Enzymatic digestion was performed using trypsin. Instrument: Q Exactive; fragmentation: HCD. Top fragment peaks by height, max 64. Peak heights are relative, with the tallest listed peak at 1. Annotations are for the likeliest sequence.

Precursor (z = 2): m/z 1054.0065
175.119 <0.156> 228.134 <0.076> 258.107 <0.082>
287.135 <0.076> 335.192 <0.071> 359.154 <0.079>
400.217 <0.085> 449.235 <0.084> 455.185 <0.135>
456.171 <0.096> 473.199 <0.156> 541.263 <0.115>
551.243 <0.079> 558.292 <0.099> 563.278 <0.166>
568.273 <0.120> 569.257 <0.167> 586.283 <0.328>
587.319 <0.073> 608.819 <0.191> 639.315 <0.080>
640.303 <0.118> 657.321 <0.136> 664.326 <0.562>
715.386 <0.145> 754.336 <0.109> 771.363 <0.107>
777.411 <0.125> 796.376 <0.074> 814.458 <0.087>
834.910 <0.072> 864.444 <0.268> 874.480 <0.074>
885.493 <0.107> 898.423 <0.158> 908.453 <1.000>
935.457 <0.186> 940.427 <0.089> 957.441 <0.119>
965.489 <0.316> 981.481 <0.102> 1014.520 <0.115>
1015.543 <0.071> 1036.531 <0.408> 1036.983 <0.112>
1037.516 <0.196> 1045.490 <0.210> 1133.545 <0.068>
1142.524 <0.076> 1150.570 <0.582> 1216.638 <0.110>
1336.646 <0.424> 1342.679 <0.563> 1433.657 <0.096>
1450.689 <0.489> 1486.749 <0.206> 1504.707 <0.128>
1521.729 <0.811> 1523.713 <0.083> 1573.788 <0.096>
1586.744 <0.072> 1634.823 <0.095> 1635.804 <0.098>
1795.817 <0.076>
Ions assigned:
y3: 335.19
y4: 449.24
y5: 563.28
y6: 664.33
y7: 777.41
y8: 864.44
y9: 965.49
y10: 1036.53
y11: 1150.57
y12: 1336.65
y13: 1450.69
y14: 1521.73
y15: 1634.82
b3: 258.11
b4: 359.15
b5: 473.20
b6: 586.28
b7: 657.32
b8: 771.36
b9: 957.44
b11: 1142.52
y11-NH3: 1133.55
y13-NH3: 1433.66
y14-NH3: 1504.71
b5-H2O: 455.19
b5-NH3: 456.17
b6-H2O: 568.27
b6-NH3: 569.26
b7-H2O: 639.32
b8-NH3: 754.34
b9-NH3: 940.43
a6: 558.29
prec-NH3 2+: 1045.49
int. NI: 228.13
int. ATN: 287.14
int. ATNI: 400.22
First choice: ADATNIANWNATSITNNSTK
Reliability: almost certain
Chemical formula: C87H139N27O34
Bonds covered: 15 of 19
Observed mass: 2105.998 Da
Peptide ends: one end was not made by the enzyme
Stretches of unproven order: A1-A3, S18-K20